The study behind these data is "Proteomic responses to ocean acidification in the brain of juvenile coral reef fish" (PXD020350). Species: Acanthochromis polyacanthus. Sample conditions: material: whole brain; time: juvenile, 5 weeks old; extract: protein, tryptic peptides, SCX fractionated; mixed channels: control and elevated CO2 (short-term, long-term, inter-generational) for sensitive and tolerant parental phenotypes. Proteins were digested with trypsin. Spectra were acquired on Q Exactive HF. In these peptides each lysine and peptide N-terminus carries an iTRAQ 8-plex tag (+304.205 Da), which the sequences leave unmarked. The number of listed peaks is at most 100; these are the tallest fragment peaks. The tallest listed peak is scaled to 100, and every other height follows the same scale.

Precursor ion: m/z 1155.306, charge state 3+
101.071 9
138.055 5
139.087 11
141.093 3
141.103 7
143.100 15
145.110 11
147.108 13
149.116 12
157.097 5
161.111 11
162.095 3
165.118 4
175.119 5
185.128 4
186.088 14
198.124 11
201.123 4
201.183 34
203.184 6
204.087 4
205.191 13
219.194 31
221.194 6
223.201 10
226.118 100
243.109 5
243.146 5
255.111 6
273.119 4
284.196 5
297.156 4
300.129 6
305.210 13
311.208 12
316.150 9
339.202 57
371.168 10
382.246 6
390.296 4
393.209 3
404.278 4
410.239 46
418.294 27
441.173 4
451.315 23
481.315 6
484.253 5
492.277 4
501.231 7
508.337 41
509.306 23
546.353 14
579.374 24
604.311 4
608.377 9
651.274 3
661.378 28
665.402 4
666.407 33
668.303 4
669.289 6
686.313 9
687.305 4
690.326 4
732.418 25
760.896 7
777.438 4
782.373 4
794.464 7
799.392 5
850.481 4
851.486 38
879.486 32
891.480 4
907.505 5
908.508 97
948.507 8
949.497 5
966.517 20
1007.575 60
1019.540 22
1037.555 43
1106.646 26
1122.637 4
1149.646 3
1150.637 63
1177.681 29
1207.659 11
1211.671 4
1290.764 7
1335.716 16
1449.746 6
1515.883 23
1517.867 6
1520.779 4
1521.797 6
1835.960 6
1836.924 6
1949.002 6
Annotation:
immonium Q 101.07
internal-VG 157.10
internal-AI 185.13
internal-GQ 186.09
internal-PQ-CO 198.12
internal-SL 201.12
internal-PQ 226.12
internal-QN 243.11
internal-NAS 273.12
internal-IAV 284.20
internal-GQN 300.13
whole tag 305.21
internal-SLD 316.15
internal-LPQ 339.20
internal-GQNA 371.17
a1+ 390.30
internal-PQIA 410.24
b1+ 418.29
y1+ 451.32
y2+ 508.34
internal-PQIAV 509.31
b2+ 546.35
y3+ 579.37
internal-PQIAVV 608.38
b3+ 661.38
y4+ 666.41
b4+ 732.42
y5-NH3+ 777.44
y5+ 794.46
y6+ 851.49
b5+ 879.49
y7-NH3+ 891.48
y7+ 908.51
b6-H2O+ 948.51
b6-NH3+ 949.50
b6+ 966.52
y8+ 1007.58
b7-H2O+ 1019.54
b7+ 1037.56
y9+ 1106.65
a8+ 1122.64
b8+ 1150.64
y10+ 1177.68
b9+ 1207.66
y11+ 1290.76
b10+ 1335.72
b11+ 1449.75
y13+ 1515.88
Putative IDs:
1. LQDAFSAIGQNASLDLPQIAVVGGQSAGK | 99%
Mods: only the fixed ones | Calculated monoisotopic mass: 3462.8932 Da | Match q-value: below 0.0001 | Source protein: Dynamin-type G domain-containing protein (A0A3Q1H4R3) | Location: 16-44 | Measured neutral mass: 3462.896 Da | Order not fixed by the main ion series: A12-L16, P17-Q18